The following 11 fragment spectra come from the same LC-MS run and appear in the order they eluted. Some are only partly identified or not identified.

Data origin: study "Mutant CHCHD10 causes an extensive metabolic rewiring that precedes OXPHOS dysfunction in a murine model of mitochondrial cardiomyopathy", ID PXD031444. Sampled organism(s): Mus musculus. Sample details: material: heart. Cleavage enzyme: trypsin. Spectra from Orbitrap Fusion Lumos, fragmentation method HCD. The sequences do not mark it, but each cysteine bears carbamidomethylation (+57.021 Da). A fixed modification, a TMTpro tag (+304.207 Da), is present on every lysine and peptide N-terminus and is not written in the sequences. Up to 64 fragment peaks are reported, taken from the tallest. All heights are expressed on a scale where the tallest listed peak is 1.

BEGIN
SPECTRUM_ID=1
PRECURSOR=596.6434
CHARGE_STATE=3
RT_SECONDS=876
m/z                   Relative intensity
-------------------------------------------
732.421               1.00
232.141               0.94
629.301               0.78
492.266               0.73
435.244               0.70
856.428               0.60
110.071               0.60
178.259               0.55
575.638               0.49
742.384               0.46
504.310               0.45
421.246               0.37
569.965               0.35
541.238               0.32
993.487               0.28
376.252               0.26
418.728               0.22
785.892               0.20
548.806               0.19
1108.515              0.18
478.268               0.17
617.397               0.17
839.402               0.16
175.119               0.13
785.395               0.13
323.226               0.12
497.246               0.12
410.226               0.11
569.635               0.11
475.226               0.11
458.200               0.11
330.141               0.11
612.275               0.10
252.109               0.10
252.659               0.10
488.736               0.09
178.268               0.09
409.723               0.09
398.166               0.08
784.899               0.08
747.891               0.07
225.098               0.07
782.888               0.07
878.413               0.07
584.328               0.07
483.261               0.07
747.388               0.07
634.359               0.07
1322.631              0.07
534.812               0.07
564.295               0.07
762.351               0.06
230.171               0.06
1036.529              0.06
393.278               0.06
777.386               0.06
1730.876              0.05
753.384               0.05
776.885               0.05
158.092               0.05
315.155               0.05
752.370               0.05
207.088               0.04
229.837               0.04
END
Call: AQIN(+0.98)HNIAM(+15.99)QNGR 0.99
Species: Mus musculus
Peak identities: {"110.071": "immonium H", "158.092": "y1-NH3", "175.119": "y1", "232.141": "y2", "376.252": "b1", "435.244": "b5 2+", "483.261": "b6-H2O 2+", "492.266": "b6 2+", "504.310": "b2", "548.806": "b7 2+", "584.328": "b8 2+", "617.397": "b3", "732.421": "b4"}

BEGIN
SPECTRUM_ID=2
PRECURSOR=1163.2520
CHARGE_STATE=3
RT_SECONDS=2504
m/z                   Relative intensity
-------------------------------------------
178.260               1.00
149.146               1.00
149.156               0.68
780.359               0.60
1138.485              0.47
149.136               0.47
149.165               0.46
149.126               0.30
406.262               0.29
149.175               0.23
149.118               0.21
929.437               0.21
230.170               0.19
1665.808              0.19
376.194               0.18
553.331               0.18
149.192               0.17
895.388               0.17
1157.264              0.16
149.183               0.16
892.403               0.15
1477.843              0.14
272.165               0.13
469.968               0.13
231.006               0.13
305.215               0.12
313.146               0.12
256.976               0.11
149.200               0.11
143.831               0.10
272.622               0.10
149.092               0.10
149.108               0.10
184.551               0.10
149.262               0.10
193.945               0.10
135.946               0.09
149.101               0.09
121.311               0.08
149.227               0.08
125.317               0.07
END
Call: TFCSEPEKVDKDNEDFQESNR at M+1 0.90
Species: Mus musculus
Peak identities: {"305.215": "tag ion", "376.194": "y3", "406.262": "b1", "553.331": "b2", "780.359": "y6", "892.403": "y12-NH3 2+", "895.388": "y7", "929.437": "b5", "1138.485": "y9"}

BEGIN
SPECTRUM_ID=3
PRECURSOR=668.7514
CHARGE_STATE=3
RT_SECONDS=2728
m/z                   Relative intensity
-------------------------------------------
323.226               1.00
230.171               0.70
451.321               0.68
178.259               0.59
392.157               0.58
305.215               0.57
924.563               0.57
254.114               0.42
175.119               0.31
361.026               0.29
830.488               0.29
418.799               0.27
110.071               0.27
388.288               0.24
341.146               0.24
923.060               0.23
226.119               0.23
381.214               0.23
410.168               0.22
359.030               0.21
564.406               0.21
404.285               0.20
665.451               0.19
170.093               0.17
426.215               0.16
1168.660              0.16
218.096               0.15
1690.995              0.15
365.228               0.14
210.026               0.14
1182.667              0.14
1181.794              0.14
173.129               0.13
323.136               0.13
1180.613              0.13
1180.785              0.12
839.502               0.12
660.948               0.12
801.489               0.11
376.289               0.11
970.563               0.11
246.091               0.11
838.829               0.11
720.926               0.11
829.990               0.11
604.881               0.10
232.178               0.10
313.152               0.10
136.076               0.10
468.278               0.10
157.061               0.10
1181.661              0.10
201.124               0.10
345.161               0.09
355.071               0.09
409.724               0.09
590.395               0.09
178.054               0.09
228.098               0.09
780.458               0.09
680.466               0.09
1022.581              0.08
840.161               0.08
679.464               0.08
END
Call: VKPTSSMTIK 0.99
Species: Mus musculus
Peak identities: {"305.215": "tag ion", "376.289": "a1", "404.285": "b1", "418.799": "b2 2+", "451.321": "y1", "564.406": "y2", "604.881": "b6 2+", "665.451": "y3", "720.926": "b8 2+", "970.563": "y6", "1168.660": "y8"}

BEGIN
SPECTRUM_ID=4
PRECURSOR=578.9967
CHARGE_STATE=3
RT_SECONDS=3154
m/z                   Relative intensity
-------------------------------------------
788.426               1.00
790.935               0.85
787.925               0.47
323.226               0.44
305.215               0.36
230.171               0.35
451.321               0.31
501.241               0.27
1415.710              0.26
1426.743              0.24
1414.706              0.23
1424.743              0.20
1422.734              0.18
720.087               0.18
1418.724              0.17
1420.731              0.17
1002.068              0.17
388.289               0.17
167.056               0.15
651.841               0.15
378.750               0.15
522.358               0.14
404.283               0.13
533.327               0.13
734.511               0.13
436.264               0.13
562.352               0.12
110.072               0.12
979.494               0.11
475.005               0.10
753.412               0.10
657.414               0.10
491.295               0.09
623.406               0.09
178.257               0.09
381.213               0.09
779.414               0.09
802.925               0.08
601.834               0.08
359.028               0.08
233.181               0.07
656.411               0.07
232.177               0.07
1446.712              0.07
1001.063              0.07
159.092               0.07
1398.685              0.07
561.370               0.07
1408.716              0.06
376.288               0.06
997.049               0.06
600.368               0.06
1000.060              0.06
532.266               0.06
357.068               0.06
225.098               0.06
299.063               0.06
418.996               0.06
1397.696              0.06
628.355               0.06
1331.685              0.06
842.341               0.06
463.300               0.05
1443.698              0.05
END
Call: VETTEDLVAK plus a sodium ion in place of a proton (+21.982 Da), site not determined 0.40; none of these 0.60
Peak identities: {"305.215": "tag ion", "376.288": "a1", "404.283": "b1", "436.264": "y5 2+", "451.321": "y1", "522.358": "y2", "533.327": "b2", "601.834": "y8 2+", "734.511": "y4"}

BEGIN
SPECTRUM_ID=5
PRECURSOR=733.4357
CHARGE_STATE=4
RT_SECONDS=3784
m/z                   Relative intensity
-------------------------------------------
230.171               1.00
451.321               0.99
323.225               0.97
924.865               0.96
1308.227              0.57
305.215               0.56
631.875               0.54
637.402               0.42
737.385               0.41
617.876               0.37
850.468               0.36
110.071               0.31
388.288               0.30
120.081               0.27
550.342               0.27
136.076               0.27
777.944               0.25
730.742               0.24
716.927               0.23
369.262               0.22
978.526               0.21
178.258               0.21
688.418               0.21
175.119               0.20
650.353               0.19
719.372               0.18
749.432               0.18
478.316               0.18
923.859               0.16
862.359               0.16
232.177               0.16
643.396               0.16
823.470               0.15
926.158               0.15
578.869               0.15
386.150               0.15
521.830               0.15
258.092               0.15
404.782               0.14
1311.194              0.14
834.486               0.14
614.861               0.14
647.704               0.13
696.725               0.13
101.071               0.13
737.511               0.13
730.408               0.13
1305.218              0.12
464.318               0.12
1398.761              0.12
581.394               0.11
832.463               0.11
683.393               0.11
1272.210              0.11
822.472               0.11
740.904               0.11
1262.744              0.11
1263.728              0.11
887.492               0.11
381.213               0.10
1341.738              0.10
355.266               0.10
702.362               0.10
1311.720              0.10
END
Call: KAFSGYLGPDESKWK at M+1 0.90
Species: Mus musculus
Peak identities: {"120.081": "immonium F", "136.076": "immonium Y", "305.215": "tag ion", "369.262": "b1 2+", "404.782": "b2 2+", "451.321": "y1", "478.316": "b3 2+", "521.830": "b4 2+", "550.342": "b5 2+", "578.869": "y4 2+", "631.875": "b6 2+", "637.402": "y2", "643.396": "y5 2+", "688.418": "b7 2+", "716.927": "b8 2+", "737.511": "b1", "749.432": "y7 2+", "777.944": "y8 2+", "834.486": "y9 2+", "887.492": "b11 2+", "1262.744": "b6"}

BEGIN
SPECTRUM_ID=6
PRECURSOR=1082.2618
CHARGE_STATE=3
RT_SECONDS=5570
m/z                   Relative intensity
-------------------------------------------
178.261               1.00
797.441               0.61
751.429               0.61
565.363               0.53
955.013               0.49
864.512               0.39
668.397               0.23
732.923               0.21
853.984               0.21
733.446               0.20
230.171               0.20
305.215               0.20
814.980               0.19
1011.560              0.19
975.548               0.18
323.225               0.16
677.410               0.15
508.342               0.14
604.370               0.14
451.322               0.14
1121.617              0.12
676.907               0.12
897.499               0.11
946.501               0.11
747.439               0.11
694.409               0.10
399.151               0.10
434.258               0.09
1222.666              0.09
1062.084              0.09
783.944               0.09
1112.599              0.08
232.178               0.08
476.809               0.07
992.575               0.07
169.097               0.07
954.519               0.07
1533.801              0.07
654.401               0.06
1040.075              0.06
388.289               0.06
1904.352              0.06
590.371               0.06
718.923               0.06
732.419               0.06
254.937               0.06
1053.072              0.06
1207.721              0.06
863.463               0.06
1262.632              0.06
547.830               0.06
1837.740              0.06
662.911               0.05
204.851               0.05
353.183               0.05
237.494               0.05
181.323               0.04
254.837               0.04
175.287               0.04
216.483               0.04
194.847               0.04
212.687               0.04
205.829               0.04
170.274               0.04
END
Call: ENKNLQEEISDLTEQLGEGGK at M+1 0.99
Species: Mus musculus
Peak identities: {"305.215": "tag ion", "434.258": "b1", "451.322": "y1", "508.342": "y2", "547.830": "b4 2+", "565.363": "y3", "604.370": "b5 2+", "668.397": "b6 2+", "694.409": "y4", "732.923": "b7 2+", "751.429": "y5", "797.441": "b8 2+", "853.984": "b9 2+", "864.512": "y6", "897.499": "b10 2+", "946.501": "b11-NH3 2+", "955.013": "b11 2+", "975.548": "y7-NH3", "992.575": "y7", "1011.560": "b12 2+", "1053.072": "b13-H2O 2+", "1062.084": "b13 2+", "1121.617": "y8", "1207.721": "b5", "1222.666": "y9"}

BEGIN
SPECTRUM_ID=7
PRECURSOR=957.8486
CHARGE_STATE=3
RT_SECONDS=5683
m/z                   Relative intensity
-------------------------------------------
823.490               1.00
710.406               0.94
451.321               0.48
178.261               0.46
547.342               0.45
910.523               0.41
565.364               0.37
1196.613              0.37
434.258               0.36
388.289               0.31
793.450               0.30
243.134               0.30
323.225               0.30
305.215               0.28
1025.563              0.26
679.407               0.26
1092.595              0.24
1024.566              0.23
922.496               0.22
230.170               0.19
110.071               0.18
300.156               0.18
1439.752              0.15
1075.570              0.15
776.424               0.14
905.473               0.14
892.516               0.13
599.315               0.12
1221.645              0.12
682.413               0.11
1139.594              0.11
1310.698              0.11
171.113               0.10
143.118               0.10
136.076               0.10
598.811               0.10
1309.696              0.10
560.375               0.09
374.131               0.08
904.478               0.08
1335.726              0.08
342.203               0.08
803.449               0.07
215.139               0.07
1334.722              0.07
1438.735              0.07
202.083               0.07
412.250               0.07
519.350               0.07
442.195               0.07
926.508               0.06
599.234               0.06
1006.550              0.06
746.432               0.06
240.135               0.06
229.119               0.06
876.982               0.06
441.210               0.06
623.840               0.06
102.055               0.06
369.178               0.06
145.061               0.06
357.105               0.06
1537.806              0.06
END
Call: ELYLSNN(+0.98)GIEVIEGLENNNK 0.98
Species: Mus musculus
Peak identities: {"102.055": "immonium E", "136.076": "immonium Y", "143.118": "internal-GI-CO", "171.113": "internal-GI", "202.083": "internal-SN", "215.139": "internal-IE-CO", "229.119": "internal-EV", "243.134": "internal-IE", "300.156": "internal-GIE", "305.215": "tag ion", "342.203": "internal-IEV", "374.131": "internal-SNN(+0.98)G", "434.258": "b1", "451.321": "y1", "519.350": "a2", "547.342": "b2", "565.364": "y2", "679.407": "y3", "682.413": "a3", "710.406": "b3", "776.424": "y4-NH3", "793.450": "y4", "823.490": "b4", "892.516": "b5-H2O", "904.478": "y5-H2O", "905.473": "y5-NH3", "910.523": "b5", "922.496": "y5", "1006.550": "b6-H2O", "1024.566": "b6", "1025.563": "b6 isotope", "1075.570": "y7-NH3", "1092.595": "y7", "1139.594": "b7", "1196.613": "b8", "1221.645": "y8", "1309.696": "b9", "1310.698": "b9 isotope", "1334.722": "y9", "1335.726": "y9 isotope", "1438.735": "b10", "1537.806": "b11"}

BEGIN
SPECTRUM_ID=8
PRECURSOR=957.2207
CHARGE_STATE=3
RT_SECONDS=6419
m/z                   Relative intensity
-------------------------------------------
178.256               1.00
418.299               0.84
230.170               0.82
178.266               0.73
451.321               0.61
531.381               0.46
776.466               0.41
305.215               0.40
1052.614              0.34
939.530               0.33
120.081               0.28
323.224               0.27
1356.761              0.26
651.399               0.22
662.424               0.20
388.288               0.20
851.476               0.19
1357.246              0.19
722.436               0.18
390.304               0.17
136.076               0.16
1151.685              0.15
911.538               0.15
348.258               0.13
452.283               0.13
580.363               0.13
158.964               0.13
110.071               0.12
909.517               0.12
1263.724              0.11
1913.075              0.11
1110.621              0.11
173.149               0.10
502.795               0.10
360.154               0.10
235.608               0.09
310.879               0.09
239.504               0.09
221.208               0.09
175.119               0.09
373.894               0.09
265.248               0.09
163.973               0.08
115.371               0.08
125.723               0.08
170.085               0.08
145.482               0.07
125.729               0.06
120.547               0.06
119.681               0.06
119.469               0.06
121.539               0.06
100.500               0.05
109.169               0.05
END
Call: LIMNYLVTEGFKEAAEK at M+1 0.99
Species: Mus musculus
Peak identities: {"120.081": "immonium F", "136.076": "immonium Y", "305.215": "tag ion", "390.304": "a1", "418.299": "b1", "451.321": "y1", "531.381": "b2", "580.363": "y2", "651.399": "y3", "662.424": "b3", "722.436": "y4", "776.466": "b4", "851.476": "y5", "911.538": "a5", "939.530": "b5", "1052.614": "b6", "1151.685": "b7", "1913.075": "y12-NH3"}

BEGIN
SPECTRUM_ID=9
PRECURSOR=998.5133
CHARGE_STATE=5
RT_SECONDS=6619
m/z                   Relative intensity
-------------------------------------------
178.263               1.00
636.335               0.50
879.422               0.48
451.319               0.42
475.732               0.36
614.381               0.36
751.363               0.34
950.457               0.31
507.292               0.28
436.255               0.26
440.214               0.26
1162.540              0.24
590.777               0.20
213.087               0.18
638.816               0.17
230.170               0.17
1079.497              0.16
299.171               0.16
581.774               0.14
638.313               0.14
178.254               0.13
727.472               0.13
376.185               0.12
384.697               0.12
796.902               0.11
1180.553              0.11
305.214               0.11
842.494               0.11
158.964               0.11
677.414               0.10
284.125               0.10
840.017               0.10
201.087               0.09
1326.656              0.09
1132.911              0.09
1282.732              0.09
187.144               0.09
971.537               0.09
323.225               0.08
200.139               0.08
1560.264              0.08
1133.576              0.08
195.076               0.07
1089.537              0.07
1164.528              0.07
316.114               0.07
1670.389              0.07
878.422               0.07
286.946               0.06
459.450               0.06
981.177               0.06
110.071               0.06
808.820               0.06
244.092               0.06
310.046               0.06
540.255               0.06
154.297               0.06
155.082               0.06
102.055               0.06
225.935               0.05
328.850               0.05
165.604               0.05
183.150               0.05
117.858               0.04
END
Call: MAEDQAETIANLIEECGGLEKIEQLQNHENEDIYK at M+1 0.75; MAEDQAETIAN(+0.98)LIEECGGLEKIEQLQNHENEDIYK 0.05; none of these 0.20
The 1 Da shift has two readings: isotope or deamidation.
Peak identities (first sequence): {"102.055": "immonium E", "110.071": "immonium H", "201.087": "internal-AE", "244.092": "internal-DQ", "299.171": "internal-IAN", "305.214": "tag ion", "316.114": "internal-AED", "436.255": "b1", "451.319": "y1", "507.292": "b2", "614.381": "y2", "636.335": "b3", "727.472": "y3", "751.363": "b4", "842.494": "y4", "879.422": "b5", "950.457": "b6", "971.537": "y5", "1079.497": "b7", "1132.911": "y23 3+", "1162.540": "b8-H2O", "1180.553": "b8"}

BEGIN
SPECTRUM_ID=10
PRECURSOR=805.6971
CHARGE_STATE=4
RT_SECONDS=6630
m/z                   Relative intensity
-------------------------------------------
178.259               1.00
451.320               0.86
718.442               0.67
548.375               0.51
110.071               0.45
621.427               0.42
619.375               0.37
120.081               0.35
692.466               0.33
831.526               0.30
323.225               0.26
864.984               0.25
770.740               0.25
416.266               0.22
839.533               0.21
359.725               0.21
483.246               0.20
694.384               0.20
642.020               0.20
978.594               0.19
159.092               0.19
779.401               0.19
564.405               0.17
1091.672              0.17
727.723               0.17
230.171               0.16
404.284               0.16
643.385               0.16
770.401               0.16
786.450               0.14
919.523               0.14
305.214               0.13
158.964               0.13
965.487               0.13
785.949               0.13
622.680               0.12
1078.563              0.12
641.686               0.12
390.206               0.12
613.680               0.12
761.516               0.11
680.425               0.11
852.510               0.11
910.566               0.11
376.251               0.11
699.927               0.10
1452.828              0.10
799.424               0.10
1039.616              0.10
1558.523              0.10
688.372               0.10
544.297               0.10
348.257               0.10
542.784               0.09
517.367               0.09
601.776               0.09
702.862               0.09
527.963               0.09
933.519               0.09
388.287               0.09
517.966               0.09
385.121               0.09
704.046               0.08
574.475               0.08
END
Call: ATAAVIFLHGLGDTGHGWAEAFAGIK at M+1 0.99
Species: Mus musculus
Peak identities: {"110.071": "immonium H", "120.081": "immonium F", "159.092": "immonium W", "305.214": "tag ion", "348.257": "a1", "376.251": "b1", "451.320": "y1", "564.405": "y2", "619.375": "b4", "621.427": "y3", "622.680": "b16 3+", "641.686": "b17 3+", "642.020": "b17 3+ isotope", "643.385": "b10 2+", "692.466": "y4", "699.927": "b11 2+", "718.442": "b5", "770.401": "b20 3+", "770.740": "b20 3+ isotope", "785.949": "b13 2+", "786.450": "b13 2+ isotope", "831.526": "b6", "839.533": "y5", "864.984": "b15 2+", "910.566": "y6", "933.519": "b16 2+", "978.594": "b7", "1039.616": "y7", "1091.672": "b8"}

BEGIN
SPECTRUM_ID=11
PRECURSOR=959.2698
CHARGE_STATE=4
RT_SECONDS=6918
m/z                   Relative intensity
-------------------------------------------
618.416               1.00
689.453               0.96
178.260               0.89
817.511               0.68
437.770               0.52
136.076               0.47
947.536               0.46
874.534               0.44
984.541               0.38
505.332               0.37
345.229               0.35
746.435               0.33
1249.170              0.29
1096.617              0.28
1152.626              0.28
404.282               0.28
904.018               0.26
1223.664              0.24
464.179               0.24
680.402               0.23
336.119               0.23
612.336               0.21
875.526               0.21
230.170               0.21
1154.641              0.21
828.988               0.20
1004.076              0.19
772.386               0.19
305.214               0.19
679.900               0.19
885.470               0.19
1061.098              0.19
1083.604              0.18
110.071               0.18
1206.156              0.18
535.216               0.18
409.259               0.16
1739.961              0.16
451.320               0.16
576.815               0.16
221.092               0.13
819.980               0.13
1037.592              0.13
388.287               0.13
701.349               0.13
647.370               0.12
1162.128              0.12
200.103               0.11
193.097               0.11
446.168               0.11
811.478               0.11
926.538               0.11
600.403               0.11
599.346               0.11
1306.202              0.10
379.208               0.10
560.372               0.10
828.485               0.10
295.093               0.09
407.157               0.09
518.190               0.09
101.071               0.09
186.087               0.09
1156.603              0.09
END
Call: VTIAQGYDALSSMANISGYKAVVLAANHFGR at M+1 0.95
Species: Mus musculus
Peak identities: {"101.071": "immonium Q", "110.071": "immonium H", "136.076": "immonium Y", "186.087": "internal-QG", "193.097": "internal-GY-CO", "200.103": "internal-AQ", "221.092": "internal-GY", "305.214": "tag ion", "336.119": "internal-GYD", "379.208": "y3", "404.282": "b1", "407.157": "internal-GYDA", "464.179": "internal-QGYD", "505.332": "b2", "600.403": "b3-H2O", "618.416": "b3", "689.453": "b4", "701.349": "y6", "772.386": "y7", "817.511": "b5", "874.534": "b6", "885.470": "y8", "904.018": "y14 2+", "947.536": "y15 2+", "984.541": "y9", "1004.076": "y16 2+", "1037.592": "b7", "1061.098": "y17 2+", "1083.604": "y10", "1096.617": "y18 2+", "1152.626": "b8", "1154.641": "y11", "1162.128": "y19 2+", "1223.664": "b9", "1249.170": "y21 2+"}